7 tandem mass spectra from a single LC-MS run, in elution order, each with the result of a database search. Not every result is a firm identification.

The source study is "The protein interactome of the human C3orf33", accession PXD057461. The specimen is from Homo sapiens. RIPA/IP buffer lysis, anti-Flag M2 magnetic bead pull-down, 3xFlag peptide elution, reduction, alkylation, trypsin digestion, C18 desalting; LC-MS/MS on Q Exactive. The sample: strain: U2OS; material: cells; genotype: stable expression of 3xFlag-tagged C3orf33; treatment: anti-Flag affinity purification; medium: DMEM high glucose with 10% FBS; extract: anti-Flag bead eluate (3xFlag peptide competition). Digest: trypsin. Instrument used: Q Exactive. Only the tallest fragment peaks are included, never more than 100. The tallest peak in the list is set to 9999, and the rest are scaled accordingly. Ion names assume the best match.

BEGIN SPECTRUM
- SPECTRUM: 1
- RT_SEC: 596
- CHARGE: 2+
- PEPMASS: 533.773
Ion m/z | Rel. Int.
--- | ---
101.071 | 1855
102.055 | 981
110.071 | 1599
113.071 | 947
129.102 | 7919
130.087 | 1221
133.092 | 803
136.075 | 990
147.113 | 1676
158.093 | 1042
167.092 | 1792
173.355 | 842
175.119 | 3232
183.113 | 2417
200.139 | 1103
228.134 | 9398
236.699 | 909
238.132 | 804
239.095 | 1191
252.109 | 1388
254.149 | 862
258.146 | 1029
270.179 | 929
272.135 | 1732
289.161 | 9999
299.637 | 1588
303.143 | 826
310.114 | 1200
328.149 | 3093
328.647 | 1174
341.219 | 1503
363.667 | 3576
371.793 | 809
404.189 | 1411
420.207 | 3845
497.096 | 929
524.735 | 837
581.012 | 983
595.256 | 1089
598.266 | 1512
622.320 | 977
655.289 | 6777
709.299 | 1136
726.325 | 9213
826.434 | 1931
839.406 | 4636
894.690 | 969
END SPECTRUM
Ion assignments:
* 175.119 = y1 +R
* 289.161 = y2 +N
* 404.189 = y3 +D
* 598.266 = y4 +H(cam)
* 655.289 = y5 +G
* 328.149 = y5++
* 726.325 = y6 +A
* 363.667 = y6++
* 839.406 = y7 +L
* 420.207 = y7++
* 228.134 = b3 +AGV
* 341.219 = b4 +L
* 158.093 = y1-NH3
* 272.135 = y2-NH3
* 709.299 = y6-NH3
* 101.071 = a2
* 200.139 = a3
* 252.109 = GH(cam) internal
* 270.179 = GVL internal
* 310.114 = H(cam)D internal
* 110.071 = immonium H
First choice: AGVLAGH(cam)DNR
Probability: 75%
Close rivals: something else (prob. 25%)

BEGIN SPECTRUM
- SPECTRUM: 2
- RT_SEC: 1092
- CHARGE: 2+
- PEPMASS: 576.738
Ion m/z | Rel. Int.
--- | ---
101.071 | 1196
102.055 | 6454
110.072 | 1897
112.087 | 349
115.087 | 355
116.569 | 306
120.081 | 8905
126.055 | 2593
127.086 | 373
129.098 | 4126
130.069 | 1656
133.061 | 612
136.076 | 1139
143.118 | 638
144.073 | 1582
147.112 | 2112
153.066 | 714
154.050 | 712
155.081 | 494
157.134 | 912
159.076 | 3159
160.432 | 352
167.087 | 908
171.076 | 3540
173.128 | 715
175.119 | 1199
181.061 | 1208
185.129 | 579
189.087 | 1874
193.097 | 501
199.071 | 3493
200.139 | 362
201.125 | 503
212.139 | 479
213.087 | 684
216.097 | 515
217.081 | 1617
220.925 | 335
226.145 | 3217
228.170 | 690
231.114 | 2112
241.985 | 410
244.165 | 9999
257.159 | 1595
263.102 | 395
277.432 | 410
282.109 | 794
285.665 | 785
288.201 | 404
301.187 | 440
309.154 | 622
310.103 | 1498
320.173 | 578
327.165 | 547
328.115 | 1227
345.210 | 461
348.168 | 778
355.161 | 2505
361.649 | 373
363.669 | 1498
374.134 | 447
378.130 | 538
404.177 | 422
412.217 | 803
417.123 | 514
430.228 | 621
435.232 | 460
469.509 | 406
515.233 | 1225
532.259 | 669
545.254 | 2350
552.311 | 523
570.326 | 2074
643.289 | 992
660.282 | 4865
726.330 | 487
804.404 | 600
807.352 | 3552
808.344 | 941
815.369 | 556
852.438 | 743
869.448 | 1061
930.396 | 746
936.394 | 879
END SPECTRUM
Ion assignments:
* 147.112 = y1 +K
* 244.165 = y2 +P
* 430.228 = y3 +E(cam)
* 545.254 = y4 +D
* 660.282 = y5 +D
* 807.352 = y6 +F
* 404.177 = y6++
* 936.394 = y7 +E
* 217.081 = b2 +ES
* 412.217 = y3-H2O
* 199.071 = b2-H2O
* 328.115 = b3-H2O
* 102.055 = a1
* 189.087 = a2
* 263.102 = FD internal
* 378.130 = FDD internal
* 417.123 = DDE(cam) internal
* 120.081 = immonium F
First choice: ESEFDDE(cam)PK
Probability: 75%
Close rivals: something else (prob. 25%)

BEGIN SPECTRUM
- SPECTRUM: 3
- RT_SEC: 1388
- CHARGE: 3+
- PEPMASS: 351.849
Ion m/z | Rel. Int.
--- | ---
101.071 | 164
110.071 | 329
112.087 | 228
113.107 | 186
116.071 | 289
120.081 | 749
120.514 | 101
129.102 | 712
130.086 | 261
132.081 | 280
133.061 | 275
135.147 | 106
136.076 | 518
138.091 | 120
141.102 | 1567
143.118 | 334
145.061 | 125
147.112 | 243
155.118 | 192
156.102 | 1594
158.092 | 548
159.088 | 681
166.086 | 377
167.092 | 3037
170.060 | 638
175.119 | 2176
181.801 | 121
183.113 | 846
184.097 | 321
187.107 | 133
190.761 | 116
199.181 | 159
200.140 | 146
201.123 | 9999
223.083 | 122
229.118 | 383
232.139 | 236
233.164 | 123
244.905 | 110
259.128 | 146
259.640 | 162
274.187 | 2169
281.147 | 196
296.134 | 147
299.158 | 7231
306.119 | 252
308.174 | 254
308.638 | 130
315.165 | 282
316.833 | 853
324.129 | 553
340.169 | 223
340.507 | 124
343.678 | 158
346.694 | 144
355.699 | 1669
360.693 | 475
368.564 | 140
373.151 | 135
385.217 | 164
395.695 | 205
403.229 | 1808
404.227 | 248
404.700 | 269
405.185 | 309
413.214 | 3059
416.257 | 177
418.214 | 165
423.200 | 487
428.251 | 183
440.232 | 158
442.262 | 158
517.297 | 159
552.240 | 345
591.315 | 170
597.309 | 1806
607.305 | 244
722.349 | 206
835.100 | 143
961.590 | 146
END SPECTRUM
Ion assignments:
* 175.119 = y1 +R
* 274.187 = y2 +V
* 403.229 = y3 +E
* 597.309 = y4 +H(cam)
* 299.158 = y4++
* 355.699 = y5++ +I
* 413.214 = y6++ +D
* 229.118 = b2 +DI
* 158.092 = y1-NH3
* 385.217 = y3-H2O
* 346.694 = y5-H2O++
* 404.700 = y6-NH3++
* 201.123 = a2
* 296.134 = H(cam)E-CO internal
* 306.119 = H(cam)E-H2O internal
* 324.129 = H(cam)E internal
* 423.200 = DIH(cam) internal
* 552.240 = DIH(cam)E internal
* 110.071 = immonium H
* 112.087 = immonium R-NH3
First choice: DIDIH(cam)EVR
Probability: 75%
Close rivals: something else (prob. 25%)

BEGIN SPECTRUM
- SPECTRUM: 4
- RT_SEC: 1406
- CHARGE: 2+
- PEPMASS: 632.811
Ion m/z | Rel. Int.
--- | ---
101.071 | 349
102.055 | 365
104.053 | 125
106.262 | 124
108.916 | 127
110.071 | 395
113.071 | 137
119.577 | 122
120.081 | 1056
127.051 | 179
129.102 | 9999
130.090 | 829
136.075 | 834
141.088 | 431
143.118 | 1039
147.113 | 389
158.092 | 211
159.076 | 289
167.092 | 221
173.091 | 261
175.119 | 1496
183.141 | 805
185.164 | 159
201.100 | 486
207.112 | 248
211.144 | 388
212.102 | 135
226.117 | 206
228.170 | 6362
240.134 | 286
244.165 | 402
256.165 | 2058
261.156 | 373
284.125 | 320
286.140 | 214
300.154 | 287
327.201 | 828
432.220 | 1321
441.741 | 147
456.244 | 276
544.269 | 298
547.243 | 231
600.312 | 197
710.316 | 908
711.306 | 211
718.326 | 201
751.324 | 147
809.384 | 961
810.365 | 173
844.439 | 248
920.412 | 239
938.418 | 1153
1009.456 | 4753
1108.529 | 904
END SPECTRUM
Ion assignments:
* 175.119 = y1 +R
* 432.220 = y3 +QE
* 547.243 = y4 +D
* 710.316 = y5 +Y
* 809.384 = y6 +V
* 938.418 = y7 +E
* 1009.456 = y8 +A
* 1108.529 = y9 +V
* 256.165 = b2 +(cam)-VV
* 327.201 = b3 +A
* 456.244 = b4 +E
* 158.092 = y1-NH3
* 920.412 = y7-H2O
* 129.102 = a1
* 228.170 = a2
* 300.154 = VAE internal
* 101.071 = immonium Q
* 102.055 = immonium E
* 136.075 = immonium Y
First choice: (cam)-VVAEVYDQER
Probability: 85%
Close rivals: something else (prob. 15%)

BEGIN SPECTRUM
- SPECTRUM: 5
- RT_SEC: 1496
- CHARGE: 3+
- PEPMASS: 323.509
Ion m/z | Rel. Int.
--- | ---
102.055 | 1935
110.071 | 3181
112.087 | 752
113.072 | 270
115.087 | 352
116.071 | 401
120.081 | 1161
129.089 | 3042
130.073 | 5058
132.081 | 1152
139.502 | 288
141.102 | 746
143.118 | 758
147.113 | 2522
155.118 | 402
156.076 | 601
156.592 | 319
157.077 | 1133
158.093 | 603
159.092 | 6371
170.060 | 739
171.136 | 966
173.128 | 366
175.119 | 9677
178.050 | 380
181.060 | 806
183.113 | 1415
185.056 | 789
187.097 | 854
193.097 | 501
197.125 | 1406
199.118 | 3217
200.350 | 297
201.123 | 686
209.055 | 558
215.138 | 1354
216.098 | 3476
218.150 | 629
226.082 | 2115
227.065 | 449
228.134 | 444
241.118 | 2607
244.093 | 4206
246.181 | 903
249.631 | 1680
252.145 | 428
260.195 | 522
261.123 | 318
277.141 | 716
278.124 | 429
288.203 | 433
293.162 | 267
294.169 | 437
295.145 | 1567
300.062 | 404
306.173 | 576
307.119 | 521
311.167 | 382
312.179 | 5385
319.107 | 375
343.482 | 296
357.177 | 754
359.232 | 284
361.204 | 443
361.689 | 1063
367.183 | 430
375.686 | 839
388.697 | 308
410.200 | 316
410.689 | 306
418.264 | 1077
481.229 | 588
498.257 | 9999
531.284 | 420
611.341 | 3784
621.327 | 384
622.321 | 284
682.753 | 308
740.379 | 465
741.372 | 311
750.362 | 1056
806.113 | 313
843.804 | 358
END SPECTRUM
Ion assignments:
* 175.119 = y1 +R
* 312.179 = y2 +H
* 156.592 = y2++
* 498.257 = y3 +W
* 249.631 = y3++
* 611.341 = y4 +I
* 306.173 = y4++
* 740.379 = y5 +E
* 228.134 = b2 +LN
* 357.177 = b3 +E
* 158.093 = y1-NH3
* 294.169 = y2-H2O
* 481.229 = y3-NH3
* 241.118 = y3-NH3++
* 361.689 = y5-H2O++
* 216.098 = NE-CO internal
* 226.082 = NE-H2O internal
* 244.093 = NE internal
* 102.055 = immonium E
* 110.071 = immonium H
* 112.087 = immonium R-NH3
* 159.092 = immonium W
First choice: LNEIWHR at M+1
Probability: 98%

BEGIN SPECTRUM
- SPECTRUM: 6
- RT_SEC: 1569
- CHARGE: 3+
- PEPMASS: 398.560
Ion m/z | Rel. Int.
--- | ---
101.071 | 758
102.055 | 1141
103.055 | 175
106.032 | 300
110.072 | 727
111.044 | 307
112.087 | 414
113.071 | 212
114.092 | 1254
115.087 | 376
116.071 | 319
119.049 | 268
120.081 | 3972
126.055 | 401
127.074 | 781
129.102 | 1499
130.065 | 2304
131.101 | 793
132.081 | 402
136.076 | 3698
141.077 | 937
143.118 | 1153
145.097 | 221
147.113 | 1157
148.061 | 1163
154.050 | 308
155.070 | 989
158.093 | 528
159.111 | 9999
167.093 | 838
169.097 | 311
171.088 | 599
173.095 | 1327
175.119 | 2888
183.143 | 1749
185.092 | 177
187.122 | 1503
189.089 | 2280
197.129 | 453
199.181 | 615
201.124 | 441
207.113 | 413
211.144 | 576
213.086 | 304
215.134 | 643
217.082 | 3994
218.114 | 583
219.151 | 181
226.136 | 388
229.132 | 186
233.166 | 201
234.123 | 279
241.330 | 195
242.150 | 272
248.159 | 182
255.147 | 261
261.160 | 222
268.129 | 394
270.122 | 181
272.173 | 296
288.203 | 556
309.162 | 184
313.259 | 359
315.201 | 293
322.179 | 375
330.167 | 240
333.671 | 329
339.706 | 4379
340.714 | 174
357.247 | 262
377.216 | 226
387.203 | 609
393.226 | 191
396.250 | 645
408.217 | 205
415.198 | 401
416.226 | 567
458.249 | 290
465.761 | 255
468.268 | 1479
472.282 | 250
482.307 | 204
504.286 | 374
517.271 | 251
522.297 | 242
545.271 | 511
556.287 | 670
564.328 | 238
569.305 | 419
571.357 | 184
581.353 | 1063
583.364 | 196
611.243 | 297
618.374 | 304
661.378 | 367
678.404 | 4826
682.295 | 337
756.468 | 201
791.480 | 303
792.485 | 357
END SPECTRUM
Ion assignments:
* 175.119 = y1 +R
* 468.268 = y3 +VH(cam)
* 581.353 = y4 +I
* 678.404 = y5 +P
* 339.706 = y5++
* 396.250 = y6++ +L
* 504.286 = y8++ +SE
* 158.093 = y1-NH3
* 564.328 = y4-NH3
* 661.378 = y5-NH3
* 169.097 = b2-H2O
* 159.111 = a2
* 330.167 = SEL internal
* 102.055 = immonium E
* 110.072 = immonium H
* 112.087 = immonium R-NH3
First choice: SVSELPIVH(cam)R
Probability: 75%
Close rivals: something else (prob. 25%)

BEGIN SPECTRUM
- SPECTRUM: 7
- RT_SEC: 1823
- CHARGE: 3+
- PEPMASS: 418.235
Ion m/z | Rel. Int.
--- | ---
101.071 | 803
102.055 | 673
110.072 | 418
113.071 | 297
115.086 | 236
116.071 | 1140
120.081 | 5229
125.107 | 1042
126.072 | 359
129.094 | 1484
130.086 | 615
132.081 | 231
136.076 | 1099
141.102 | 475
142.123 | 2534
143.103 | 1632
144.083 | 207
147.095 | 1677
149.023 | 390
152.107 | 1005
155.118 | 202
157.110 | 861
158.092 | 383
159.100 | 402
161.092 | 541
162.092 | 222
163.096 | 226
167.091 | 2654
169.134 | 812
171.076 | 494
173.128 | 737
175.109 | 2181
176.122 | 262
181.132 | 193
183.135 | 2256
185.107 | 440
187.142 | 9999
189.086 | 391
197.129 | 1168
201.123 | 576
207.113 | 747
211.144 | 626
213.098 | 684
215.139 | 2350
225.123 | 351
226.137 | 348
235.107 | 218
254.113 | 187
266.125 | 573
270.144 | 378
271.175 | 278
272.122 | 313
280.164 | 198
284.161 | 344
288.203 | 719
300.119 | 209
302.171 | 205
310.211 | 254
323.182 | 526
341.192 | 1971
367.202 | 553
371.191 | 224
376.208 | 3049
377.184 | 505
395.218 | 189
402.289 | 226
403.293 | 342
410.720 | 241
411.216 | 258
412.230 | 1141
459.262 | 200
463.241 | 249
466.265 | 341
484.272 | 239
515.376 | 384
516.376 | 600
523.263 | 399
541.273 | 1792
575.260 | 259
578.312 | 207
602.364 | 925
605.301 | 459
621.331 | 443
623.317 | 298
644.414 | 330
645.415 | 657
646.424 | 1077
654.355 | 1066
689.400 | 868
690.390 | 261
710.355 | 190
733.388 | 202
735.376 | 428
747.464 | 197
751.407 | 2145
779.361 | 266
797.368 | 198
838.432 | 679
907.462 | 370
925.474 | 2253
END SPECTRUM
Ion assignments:
* 341.192 = y2 +H(cam)K
* 412.230 = y3 +A
* 541.273 = y4 +E
* 654.355 = y5 +L
* 751.407 = y6 +P
* 376.208 = y6++
* 838.432 = y7 +S
* 925.474 = y8 +S
* 463.241 = y8++
* 215.139 = b2 +LT
* 130.086 = y1-NH3
* 323.182 = y2-H2O
* 523.263 = y4-H2O
* 733.388 = y6-H2O
* 367.202 = y6-H2O++
* 410.720 = y7-H2O++
* 411.216 = y7-NH3++
* 907.462 = y8-H2O
* 197.129 = b2-H2O
* 310.211 = b3-H2O
* 484.272 = b5-H2O
* 187.142 = a2
* 254.113 = SSP-H2O internal
* 272.122 = SSP internal
* 284.161 = TIS-H2O internal
* 302.171 = TIS internal
* 605.301 = PLEAH(cam) internal
* 102.055 = immonium E
* 110.072 = immonium H
First choice: LTISSPLEAH(cam)K
Probability: 75%
Close rivals: something else (prob. 25%)